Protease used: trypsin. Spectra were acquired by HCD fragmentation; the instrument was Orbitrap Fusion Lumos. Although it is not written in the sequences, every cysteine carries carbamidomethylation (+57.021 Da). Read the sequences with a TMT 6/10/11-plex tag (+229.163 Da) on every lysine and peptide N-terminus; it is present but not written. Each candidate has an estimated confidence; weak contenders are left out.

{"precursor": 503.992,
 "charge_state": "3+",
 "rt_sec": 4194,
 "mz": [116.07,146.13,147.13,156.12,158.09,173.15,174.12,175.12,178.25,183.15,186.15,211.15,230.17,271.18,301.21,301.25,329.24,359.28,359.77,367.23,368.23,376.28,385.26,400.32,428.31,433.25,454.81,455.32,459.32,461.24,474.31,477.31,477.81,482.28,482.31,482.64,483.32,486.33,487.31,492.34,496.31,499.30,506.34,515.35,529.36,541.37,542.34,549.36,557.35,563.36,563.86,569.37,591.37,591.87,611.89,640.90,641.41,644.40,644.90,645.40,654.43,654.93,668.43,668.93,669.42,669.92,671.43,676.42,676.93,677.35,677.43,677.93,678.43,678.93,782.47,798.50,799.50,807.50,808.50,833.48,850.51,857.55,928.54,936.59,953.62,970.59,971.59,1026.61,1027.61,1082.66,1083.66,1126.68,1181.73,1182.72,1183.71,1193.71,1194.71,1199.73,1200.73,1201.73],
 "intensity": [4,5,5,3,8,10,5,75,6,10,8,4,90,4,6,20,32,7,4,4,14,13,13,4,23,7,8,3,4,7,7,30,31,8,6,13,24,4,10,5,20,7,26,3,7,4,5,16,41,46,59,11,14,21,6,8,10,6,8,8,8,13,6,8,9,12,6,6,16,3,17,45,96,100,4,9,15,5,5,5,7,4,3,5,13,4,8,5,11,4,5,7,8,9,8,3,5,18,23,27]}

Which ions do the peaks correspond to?
ion	m/z
cleaved tag	230.17
y1	175.12
b6++ iso1	563.86
b6++	563.36
b3	557.35
b1	329.24
y6++ iso1	477.81
y6++	477.31
b5++	506.34
b2	428.31
a1	301.25
y3-NH3	368.23
y8++	591.37
y3	385.26
y6	953.62
internal-PKN	569.37
y8 iso1	1182.72
y1-NH3	158.09
y4-NH3	482.28
b8++ iso1	668.93
y8	1181.73
a3	529.36
y4	499.30
b8++	668.43
b7++	611.89
y7 iso1	1083.66
y6-NH3	936.59
y2-NH3	271.18
y7	1082.66
a2	400.32

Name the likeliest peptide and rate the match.
- VVEPKNPLR (confidence 0.99)

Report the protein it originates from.
Carbon monoxide dehydrogenase (Dhaf_2798, B8FXA3), residues 19 to 27.